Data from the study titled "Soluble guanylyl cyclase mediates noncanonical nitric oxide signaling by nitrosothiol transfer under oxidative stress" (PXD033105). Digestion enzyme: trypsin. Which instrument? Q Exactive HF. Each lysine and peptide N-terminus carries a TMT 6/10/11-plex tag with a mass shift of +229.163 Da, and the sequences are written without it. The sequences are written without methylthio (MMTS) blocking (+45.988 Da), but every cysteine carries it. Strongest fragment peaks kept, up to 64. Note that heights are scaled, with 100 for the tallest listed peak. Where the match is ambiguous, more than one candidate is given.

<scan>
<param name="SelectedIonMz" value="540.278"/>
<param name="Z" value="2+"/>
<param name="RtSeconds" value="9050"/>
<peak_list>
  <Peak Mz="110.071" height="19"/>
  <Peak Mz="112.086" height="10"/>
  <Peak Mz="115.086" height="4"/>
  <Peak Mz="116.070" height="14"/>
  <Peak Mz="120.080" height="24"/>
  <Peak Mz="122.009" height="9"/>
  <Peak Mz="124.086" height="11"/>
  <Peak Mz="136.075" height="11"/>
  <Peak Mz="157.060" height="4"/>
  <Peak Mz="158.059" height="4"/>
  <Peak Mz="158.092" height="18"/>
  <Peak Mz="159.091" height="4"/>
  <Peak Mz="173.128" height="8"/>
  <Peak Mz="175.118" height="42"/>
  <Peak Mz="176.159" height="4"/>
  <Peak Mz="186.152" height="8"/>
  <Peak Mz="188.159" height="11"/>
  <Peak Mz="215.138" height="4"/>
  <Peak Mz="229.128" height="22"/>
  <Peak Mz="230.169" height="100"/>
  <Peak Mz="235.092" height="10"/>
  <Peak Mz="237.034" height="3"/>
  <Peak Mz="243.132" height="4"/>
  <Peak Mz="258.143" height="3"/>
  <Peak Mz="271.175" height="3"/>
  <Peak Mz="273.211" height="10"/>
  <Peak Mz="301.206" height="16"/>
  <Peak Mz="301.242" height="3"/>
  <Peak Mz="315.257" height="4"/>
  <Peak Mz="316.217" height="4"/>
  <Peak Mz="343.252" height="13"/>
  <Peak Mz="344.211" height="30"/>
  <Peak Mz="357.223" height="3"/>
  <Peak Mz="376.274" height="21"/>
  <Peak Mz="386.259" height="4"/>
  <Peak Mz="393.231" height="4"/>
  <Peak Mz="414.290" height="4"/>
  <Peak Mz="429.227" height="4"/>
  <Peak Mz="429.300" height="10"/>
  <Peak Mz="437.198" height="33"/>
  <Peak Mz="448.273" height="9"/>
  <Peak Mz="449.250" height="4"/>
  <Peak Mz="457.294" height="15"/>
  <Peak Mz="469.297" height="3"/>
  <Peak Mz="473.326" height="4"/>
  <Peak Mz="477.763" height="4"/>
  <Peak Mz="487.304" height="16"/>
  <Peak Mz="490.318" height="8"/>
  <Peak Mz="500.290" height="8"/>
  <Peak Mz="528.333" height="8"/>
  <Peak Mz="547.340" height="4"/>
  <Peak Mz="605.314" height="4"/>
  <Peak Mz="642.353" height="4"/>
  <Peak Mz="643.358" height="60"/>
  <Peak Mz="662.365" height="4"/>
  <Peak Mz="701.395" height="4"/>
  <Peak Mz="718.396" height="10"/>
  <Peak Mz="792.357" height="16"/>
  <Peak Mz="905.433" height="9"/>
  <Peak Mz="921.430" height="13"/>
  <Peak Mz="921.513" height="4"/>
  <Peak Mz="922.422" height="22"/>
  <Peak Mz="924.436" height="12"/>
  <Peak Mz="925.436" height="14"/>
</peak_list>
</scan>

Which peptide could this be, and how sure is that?
NLADCLR (prob. 95%)

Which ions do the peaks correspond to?
175.118 → y1
437.198 → y3
344.211 → b1
457.294 → b2
528.333 → b3
643.358 → b4
792.357 → b5
905.433 → b6
158.092 → y1-NH3
271.175 → y2-NH3
316.217 → a1
429.300 → a2
112.086 → imm R-NH3
230.169 → intact tag

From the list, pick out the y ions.
y1 and y3.

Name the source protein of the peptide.
Proteasome subunit beta type-2 (Psmb2, Q9R1P3, Mus musculus), residues 87 to 93; number of other genes with the same peptide: 1.

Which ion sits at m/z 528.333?
m/z 528.333 is identified as b3, representing the first 3 residues (NLA), charge 1+.